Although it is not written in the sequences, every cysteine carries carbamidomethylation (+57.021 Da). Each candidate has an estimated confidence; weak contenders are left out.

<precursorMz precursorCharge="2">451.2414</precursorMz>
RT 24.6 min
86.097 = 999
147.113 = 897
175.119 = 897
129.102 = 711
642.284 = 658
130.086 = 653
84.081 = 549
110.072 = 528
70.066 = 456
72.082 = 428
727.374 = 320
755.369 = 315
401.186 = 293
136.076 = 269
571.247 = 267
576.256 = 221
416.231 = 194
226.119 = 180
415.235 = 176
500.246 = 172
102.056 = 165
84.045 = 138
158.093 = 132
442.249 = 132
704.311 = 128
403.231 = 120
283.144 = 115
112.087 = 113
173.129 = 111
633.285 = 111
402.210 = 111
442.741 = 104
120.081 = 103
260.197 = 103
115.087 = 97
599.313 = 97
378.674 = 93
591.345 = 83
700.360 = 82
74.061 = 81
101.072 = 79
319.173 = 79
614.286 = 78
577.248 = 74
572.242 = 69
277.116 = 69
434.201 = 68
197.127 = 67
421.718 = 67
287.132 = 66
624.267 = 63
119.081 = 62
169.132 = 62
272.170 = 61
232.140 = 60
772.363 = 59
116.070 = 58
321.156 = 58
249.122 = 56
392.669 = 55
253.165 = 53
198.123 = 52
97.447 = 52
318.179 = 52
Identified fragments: y1 +K 147.113 | y2 +I 260.197 | b4 571.247 | b5 +A 642.284 | b6 +I 755.369 | y1-H2O 129.102 | y1-NH3 130.086 | a5 614.286 | a6 727.374 | imm. E-H2O 84.045 | imm. K-NH3 84.081 | imm. L/I 86.097 | imm. E 102.056 | imm. R-NH3 112.087
Leading candidate: (+42.01)-NREEAIK (prob. 60%); alternatively other (prob. 40%)

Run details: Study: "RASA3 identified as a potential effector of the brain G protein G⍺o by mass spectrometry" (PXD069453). Organism(s): Mus musculus. Experimental condition: material: whole brain lysate immunoprecipitate; treatment: control IgG IP; extract: gel plug in-gel tryptic digest. The peptides result from digestion with trypsin. Run on Q Exactive Plus, fragmented with HCD.